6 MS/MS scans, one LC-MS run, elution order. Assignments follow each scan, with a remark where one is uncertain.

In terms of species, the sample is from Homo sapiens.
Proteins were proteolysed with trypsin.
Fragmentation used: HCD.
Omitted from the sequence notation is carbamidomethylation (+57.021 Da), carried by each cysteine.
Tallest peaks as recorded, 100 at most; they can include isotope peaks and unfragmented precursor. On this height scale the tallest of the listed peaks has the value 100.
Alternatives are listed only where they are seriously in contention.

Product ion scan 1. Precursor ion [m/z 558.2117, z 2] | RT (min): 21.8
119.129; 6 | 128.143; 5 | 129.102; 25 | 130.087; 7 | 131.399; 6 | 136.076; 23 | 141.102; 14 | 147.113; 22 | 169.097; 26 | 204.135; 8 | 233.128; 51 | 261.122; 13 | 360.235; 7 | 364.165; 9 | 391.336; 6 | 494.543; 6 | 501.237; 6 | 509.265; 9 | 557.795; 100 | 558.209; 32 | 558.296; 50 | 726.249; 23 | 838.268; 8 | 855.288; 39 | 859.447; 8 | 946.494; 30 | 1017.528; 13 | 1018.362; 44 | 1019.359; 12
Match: PYECSDCGK (low) or PYDCSECGK (very low) or PYECN[Deamidated]SCGK (very low)
The fragments do not clearly separate these candidates.
Identified fragments (first sequence):
129.102  y1-H2O
130.087  y1-NH3
136.076  immonium Y
147.113  y1
204.135  y2
233.128  a2
261.122  b2
364.165  y3
558.209  precursor^2
726.249  y6
838.268  y7-NH3
855.288  y7
1018.362  y8
1019.359  y8 iso1

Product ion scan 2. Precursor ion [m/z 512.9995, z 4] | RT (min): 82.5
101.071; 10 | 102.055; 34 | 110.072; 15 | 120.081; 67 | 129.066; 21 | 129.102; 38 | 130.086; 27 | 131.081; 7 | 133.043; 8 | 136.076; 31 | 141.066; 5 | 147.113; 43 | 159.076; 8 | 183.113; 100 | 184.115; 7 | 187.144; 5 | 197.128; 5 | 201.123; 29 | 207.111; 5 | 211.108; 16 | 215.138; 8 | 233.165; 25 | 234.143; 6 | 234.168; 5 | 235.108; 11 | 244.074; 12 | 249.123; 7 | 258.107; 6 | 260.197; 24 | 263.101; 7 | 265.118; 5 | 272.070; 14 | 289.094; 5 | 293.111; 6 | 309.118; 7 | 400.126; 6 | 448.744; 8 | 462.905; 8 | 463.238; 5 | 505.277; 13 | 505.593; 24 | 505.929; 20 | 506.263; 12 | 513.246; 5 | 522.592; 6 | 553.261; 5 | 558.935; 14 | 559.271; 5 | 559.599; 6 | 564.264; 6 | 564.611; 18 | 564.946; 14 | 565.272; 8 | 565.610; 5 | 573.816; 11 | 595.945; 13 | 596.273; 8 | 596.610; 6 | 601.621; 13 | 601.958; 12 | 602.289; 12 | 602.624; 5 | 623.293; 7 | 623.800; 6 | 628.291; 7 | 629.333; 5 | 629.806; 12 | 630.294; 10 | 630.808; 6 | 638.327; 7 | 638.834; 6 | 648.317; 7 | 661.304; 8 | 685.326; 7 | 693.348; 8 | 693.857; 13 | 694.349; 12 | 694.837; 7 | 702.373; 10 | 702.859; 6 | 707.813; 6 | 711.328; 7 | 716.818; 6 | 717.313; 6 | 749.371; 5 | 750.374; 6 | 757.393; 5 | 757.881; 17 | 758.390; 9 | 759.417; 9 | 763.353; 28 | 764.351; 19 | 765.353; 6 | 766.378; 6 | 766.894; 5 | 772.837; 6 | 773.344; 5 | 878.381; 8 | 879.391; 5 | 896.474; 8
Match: EVECQQEHIHELQELK (high)
Formula: C86H137N25O31S | Monoisotopic mass: 2047.9633 Da | Species: Homo sapiens
Identified fragments:
101.071  immonium Q
102.055  a1
110.072  immonium H
129.102  y1-H2O
130.086  y1-NH3
133.043  immonium C(cam)
147.113  y1
201.123  a2
211.108  b2-H2O
260.197  y2
448.744  y7^2
564.611  y13^3
564.946  y13^3 iso1
573.816  y9^2
629.333  y10-H2O^2
693.857  y11-NH3^2
702.373  y11^2
757.393  y12-H2O^2
757.881  y12-NH3^2
758.390  y12-NH3^2 iso1
759.417  y6
896.474  y7

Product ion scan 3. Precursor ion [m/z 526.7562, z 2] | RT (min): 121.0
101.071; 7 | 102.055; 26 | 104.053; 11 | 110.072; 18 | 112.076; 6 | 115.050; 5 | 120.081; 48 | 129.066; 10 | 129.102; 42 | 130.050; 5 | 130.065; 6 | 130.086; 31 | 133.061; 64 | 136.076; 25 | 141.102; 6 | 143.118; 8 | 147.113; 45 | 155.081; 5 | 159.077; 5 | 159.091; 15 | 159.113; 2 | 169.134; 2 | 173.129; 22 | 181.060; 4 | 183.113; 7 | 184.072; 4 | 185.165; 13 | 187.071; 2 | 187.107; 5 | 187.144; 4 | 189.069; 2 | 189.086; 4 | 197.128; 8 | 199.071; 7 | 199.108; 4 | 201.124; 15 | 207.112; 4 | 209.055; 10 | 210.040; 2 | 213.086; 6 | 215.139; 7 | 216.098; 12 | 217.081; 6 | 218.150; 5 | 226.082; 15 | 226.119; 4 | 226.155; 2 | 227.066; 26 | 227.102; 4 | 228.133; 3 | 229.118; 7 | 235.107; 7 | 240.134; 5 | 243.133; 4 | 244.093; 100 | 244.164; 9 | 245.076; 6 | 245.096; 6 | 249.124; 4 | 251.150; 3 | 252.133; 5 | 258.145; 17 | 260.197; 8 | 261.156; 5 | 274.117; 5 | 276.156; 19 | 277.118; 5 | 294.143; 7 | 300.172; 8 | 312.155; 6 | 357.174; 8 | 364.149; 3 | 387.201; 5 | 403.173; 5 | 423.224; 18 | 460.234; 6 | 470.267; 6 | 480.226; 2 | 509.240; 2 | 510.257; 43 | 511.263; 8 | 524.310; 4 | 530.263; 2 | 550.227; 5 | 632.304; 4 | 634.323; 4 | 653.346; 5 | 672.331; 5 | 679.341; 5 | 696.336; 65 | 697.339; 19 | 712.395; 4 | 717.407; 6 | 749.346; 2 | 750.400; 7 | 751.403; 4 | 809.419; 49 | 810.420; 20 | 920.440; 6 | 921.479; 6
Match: N[Deamidated]QIWSFEK (medium) or NQ[Deamidated]IWSFEK (very low)
The doubt is over which residue is modified.
Species: Homo sapiens
Identified fragments (first sequence):
101.071  immonium Q
102.055  immonium E
120.081  immonium F
129.102  y1-H2O
130.086  y1-NH3
147.113  y1
159.091  immonium W
207.112  internal SF-CO
216.098  a2
226.082  b2-H2O
227.066  b2-NH3
235.107  internal SF
244.093  b2
245.096  b2 iso1
249.124  internal FE-CO
258.145  y2-H2O
274.117  internal WS
276.156  y2
277.118  internal FE
300.172  internal IW
357.174  b3
364.149  internal SFE
387.201  internal IWS
423.224  y3
460.234  y7-H2O^2
510.257  y4
511.263  y4 iso1
550.227  internal WSFE
696.336  y5
697.339  y5 iso1
809.419  y6
810.420  y6 iso1

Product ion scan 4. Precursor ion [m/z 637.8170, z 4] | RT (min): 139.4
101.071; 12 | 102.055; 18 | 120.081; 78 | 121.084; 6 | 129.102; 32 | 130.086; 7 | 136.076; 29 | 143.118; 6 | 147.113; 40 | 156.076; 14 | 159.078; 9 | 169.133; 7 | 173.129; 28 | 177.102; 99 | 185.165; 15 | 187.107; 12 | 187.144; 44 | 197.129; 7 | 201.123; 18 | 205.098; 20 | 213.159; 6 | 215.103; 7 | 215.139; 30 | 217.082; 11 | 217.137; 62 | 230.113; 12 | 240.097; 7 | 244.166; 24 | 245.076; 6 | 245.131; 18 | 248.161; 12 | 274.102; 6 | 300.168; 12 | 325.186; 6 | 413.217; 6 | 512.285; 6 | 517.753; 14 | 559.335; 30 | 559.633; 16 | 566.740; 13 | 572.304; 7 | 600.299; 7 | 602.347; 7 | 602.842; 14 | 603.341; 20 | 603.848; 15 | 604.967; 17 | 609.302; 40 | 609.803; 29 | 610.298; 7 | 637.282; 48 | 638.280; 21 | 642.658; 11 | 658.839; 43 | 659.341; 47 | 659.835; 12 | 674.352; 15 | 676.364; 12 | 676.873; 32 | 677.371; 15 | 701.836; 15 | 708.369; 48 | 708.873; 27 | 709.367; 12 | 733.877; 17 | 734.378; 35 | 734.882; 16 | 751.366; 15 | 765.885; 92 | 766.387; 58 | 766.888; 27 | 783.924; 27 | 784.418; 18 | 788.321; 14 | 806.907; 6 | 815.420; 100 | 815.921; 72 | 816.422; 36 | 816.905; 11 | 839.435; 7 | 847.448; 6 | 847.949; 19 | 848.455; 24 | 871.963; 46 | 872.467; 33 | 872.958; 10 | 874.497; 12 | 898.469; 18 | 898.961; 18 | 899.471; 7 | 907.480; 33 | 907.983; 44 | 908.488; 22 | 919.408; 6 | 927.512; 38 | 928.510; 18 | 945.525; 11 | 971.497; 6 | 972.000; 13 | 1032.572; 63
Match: GFGTDEQAIVDVVAN[Deamidated]RSNDQRQK (low) or GFGTDEQAIVDVVANRSN[Deamidated]DQRQK (low)
The doubt is over which residue is modified.
Species: Homo sapiens
Identified fragments (first sequence):
101.071  immonium Q
102.055  immonium E
120.081  immonium F
121.084  immonium F iso1
129.102  y1-H2O
130.086  y1-NH3
147.113  y1
159.078  internal GT
177.102  a2
185.165  internal IV-CO
187.107  internal VD-CO
205.098  b2
213.159  internal IV
215.103  internal VD
217.082  internal TD
245.076  internal DE
274.102  internal GTD
559.335  y4
600.299  y10-H2O^2
609.302  y10^2
609.803  y10^2 iso1
658.839  y11^2
659.341  y11^2 iso1
674.352  y5
708.369  y12^2
708.873  y12^2 iso1
765.885  y13^2
766.387  y13^2 iso1
766.888  y13^2 iso2
788.321  b8-H2O
806.907  y14-NH3^2
815.420  y14^2
815.921  y14^2 iso1
816.422  y14^2 iso2
871.963  y15^2
872.467  y15^2 iso1
898.469  y16-H2O^2
907.480  y16^2
907.983  y16^2 iso1
908.488  y16^2 iso2
919.408  b9
971.497  y17^2
972.000  y17^2 iso1

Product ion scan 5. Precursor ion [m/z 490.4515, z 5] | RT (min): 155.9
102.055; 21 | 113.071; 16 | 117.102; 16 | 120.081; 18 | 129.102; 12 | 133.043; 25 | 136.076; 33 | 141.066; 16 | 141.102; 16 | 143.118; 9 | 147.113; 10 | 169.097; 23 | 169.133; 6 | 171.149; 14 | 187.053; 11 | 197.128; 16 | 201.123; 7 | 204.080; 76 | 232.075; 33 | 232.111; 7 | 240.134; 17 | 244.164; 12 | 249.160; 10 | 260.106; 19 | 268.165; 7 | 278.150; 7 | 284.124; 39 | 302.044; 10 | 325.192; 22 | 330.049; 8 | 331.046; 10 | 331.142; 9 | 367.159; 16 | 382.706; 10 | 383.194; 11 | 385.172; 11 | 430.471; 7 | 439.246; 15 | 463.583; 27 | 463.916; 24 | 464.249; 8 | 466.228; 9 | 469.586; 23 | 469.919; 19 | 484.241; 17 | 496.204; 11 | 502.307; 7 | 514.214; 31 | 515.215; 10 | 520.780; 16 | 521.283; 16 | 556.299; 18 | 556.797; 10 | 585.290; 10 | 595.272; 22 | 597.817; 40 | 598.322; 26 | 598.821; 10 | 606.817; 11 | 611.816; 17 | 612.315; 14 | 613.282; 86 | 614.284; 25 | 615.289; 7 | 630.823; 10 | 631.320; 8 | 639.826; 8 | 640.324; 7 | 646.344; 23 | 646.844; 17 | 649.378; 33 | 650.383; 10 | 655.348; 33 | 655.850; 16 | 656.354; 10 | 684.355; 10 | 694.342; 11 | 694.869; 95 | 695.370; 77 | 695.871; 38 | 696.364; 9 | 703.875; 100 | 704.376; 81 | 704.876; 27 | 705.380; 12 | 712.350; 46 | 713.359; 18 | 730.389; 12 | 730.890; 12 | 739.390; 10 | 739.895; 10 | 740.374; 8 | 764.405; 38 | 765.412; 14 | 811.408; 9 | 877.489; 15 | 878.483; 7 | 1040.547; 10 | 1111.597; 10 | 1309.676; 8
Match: VPADTEVVCAPPTAYIDFARQK (high)
Formula: C109H170N28O34S | Monoisotopic mass: 2447.2155 Da | Species: Homo sapiens
Identified fragments:
102.055  immonium E
120.081  immonium F
129.102  y1-H2O
133.043  immonium C(cam)
136.076  immonium Y
141.102  internal PA-CO
147.113  y1
169.097  internal PA
169.133  a2
197.128  b2
204.080  internal CA-CO
232.075  internal CA
232.111  internal VC-CO
260.106  internal VC
268.165  b3
284.124  internal PAD
325.192  y5^2
331.142  internal VCA
382.706  y6^2
383.194  b4
385.172  internal PADT
439.246  y7^2
466.228  b5-H2O
469.586  y12^3
469.919  y12^3 iso1
484.241  b5
502.307  y4
514.214  internal PADTE
515.215  internal PADTE iso1
520.780  y8^2
521.283  y8^2 iso1
556.299  y9^2
556.797  y9^2 iso1
585.290  a6
595.272  b6-H2O
597.817  y10-H2O^2
598.322  y10-H2O^2 iso1
598.821  y10-H2O^2 iso2
606.817  y10^2
613.282  b6
614.284  b6 iso1
615.289  b6 iso2
646.344  y11-H2O^2
646.844  y11-H2O^2 iso1
649.378  y5
650.383  y5 iso1
655.348  y11^2
655.850  y11^2 iso1
656.354  y11^2 iso2
684.355  a7
694.342  b7-H2O
694.869  y12-H2O^2
695.370  y12-H2O^2 iso1
695.871  y12-H2O^2 iso2
703.875  y12^2
704.376  y12^2 iso1
704.876  y12^2 iso2
705.380  y12^2 iso3
712.350  b7
713.359  b7 iso1
730.389  y13-H2O^2
730.890  y13-H2O^2 iso1
739.390  y13^2
739.895  y13^2 iso1
764.405  y6
765.412  y6 iso1
811.408  b8
877.489  y7
1040.547  y8
1111.597  y9
1309.676  y11

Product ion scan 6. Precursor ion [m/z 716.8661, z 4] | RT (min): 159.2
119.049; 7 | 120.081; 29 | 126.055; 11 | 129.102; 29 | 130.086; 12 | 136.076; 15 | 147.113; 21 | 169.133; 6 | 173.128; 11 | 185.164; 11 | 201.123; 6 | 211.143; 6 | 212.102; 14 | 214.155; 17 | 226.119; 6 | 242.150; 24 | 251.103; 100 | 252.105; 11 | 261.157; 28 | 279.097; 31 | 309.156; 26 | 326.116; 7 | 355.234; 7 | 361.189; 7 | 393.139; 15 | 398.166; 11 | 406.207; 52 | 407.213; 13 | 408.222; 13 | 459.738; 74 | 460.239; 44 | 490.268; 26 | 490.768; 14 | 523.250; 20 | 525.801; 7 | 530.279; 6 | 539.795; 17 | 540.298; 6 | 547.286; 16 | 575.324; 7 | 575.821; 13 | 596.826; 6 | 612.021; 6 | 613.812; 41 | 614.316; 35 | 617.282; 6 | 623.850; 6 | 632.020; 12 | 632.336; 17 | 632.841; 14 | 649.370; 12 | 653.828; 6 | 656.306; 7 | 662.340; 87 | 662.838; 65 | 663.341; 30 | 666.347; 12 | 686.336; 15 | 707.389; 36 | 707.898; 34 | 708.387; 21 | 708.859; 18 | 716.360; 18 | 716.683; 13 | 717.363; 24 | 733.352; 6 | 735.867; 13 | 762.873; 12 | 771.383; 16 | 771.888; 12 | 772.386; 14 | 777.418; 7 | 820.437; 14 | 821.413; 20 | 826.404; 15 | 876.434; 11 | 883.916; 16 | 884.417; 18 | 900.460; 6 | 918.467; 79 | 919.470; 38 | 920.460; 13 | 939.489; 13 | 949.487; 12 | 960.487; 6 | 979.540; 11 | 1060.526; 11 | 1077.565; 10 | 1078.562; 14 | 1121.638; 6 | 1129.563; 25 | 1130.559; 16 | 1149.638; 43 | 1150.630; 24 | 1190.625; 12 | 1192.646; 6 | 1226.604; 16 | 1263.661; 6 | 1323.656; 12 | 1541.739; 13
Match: DYNPLLARQGQDVAPPPNPGDQIFNK (high)
Formula: C127H194N36O40 | Monoisotopic mass: 2863.4253 Da | Species: Homo sapiens
Identified fragments:
120.081  immonium F
129.102  y1-H2O
130.086  y1-NH3
136.076  immonium Y
147.113  y1
211.143  internal PL
212.102  internal NP
214.155  internal QI-CO
242.150  internal QI
251.103  a2
252.105  a2 iso1
261.157  y2
279.097  b2
309.156  internal PPN
393.139  b3
398.166  internal PGDQ
406.207  internal PPPN
407.213  internal PPPN iso1
408.222  y3
459.738  y8^2
460.239  y8^2 iso1
613.812  y11^2
614.316  y11^2 iso1
632.336  y5-NH3
649.370  y5
653.828  y12-NH3^2
662.340  y12^2
662.838  y12^2 iso1
663.341  y12^2 iso2
686.336  b12^2
735.867  b13^2
762.873  b14-NH3^2
771.383  b14^2
771.888  b14^2 iso1
772.386  b14^2 iso2
821.413  y7
900.460  y8-H2O
918.467  y8
919.470  y8 iso1
1129.563  y10
1130.559  y10 iso1
1226.604  y11
1323.656  y12